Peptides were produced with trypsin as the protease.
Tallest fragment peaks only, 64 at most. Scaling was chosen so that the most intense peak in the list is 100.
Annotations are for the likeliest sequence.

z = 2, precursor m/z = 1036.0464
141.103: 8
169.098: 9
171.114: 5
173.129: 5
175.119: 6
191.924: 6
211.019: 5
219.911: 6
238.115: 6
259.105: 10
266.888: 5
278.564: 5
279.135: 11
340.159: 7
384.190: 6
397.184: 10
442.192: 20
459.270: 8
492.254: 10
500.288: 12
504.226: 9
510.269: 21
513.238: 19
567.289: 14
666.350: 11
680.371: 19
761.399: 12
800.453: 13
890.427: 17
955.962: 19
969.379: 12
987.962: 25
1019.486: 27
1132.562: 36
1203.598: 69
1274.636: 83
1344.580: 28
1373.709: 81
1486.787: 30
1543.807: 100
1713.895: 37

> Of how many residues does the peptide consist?
22 amino acid residues.

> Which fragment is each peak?
175.119 -> y1, 459.270 -> y4, 761.399 -> y7, 890.427 -> y8, 1019.486 -> y9, 1132.562 -> y10, 1203.598 -> y11, 1274.636 -> y12, 1373.709 -> y13, 1486.787 -> y14, 1543.807 -> y15, 1713.895 -> y17, 259.105 -> b4, 340.159 -> b5-18, 397.184 -> b6-18, 510.269 -> b7-18, 567.289 -> b8-18, 680.371 -> b9-18, 171.114 -> int. GL

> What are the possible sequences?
{"GSGGVGLGIVAALEETSNGINR": 0.99}

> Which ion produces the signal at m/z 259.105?
What appears at m/z 259.105 is b4, namely the first 4 residues (GSGG), charge 1+.

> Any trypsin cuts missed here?
Count: 0.

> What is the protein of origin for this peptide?
FCS-Like Zinc finger 13 (FLZ13, Q8GRN0), residues 54 to 75 (not unique: other genes encoding it, 4).

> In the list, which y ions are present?
y1, y4, y7, y8, y9, y10, y11, y12, y13, y14, y15 and y17.